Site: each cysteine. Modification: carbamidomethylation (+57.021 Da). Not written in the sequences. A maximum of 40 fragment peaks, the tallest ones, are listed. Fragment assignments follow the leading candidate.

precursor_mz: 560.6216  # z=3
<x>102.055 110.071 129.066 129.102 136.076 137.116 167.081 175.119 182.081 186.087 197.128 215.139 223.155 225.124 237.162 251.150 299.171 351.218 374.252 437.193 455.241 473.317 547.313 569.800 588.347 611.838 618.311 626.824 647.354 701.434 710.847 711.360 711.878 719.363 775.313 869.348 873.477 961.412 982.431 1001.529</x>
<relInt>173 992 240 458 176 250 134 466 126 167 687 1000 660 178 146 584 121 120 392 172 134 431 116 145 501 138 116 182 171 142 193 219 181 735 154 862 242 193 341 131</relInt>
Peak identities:
* 175.12 = y1 +R
* 374.25 = y3 +AK
* 473.32 = y4 +V
* 237.16 = y4 2+
* 588.35 = y5 +D
* 701.43 = y6 +L
* 351.22 = y6 2+
* 873.48 = y8 +GD
* 1001.53 = y9 +Q
* 569.80 = y10 2+ +H
* 626.82 = y11 2+ +N
* 719.36 = y13 2+ +GQ
* 618.31 = y11-NH3 2+
* 710.85 = y13-NH3 2+
* 225.12 = b2-H2O
* 961.41 = b9-H2O
* 102.06 = a1
* 215.14 = a2
* 186.09 = internal-GQ
* 299.17 = internal-IGQ
* 110.07 = immonium H
ID: EIGQNHQGDLDVAKR (confident)
Modified residues: none
Calculated monoisotopic mass: 1678.8387 Da
Mass error: +2.5 ppm
Share of listed intensity explained: 54%
Bond coverage: 10 of 14
Protein: N-acetylneuraminate-9-phosphate synthase (NANS, Q9NR45)
Order not fixed by the main ion series: E1-I2, G3-Q4, G8-D9, A13-K14

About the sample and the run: Taxon: Homo sapiens. Experimental condition: strain: MCF-7; material: cell lysate; method: SILAC, Q Exactive; silac pair: MCF-7 vs MCF-7 control. The data were collected using HCD fragmentation.